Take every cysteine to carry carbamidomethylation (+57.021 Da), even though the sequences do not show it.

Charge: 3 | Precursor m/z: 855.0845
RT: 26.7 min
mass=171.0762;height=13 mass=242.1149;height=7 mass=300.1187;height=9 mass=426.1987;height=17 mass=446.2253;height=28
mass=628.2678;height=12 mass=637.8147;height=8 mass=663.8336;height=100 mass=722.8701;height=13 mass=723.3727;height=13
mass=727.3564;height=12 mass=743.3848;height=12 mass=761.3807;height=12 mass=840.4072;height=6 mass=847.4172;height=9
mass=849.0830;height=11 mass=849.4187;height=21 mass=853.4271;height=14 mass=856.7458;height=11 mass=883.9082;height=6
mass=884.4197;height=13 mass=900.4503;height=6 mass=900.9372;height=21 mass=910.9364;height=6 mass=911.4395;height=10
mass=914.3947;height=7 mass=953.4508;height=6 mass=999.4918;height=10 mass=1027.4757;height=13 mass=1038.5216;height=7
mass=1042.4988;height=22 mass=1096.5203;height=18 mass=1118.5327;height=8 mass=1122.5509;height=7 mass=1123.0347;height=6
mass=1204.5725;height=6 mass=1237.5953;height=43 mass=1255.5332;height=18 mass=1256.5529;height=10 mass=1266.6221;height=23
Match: GSTGPAGIRGPNGDAGRP[Oxidation]GEP[Oxidation]GLMGPR, probability 0.35; or something else, probability 0.65
Neutral mass: 2562.232 Da
Matched peaks:
| m/z | ion |
|---|---|
| 171.0762 | int. P[Oxidation]G |
| 300.1187 | int. P[Oxidation]GE |
| 663.8336 | y13(2+) |
| 743.3848 | y7 |
| 761.3807 | b17(2+) |
| 849.0830 | parent-H2O(3+) |
| 849.4187 | parent-NH3(3+) |
| 883.9082 | y18(2+) |
| 910.9364 | b20(2+) |
| 911.4395 | y9-H2O |
| 953.4508 | y19-NH3(2+) |
| 1042.4988 | y10 |
| 1237.5953 | b14 |

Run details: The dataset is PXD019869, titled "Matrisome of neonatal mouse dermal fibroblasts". The sample derives from Mus musculus. Fibroblast-derived ECM decellularized (Triton X-100, ammonium hydroxide), solubilized in 8 M urea/DTT, deglycosylated, Lys-C/trypsin digested; nanoLC C18 120-min gradient, Orbitrap Velos Pro, data-dependent top-10 HCD. Protease: trypsin. Instrument = LTQ Orbitrap Velos.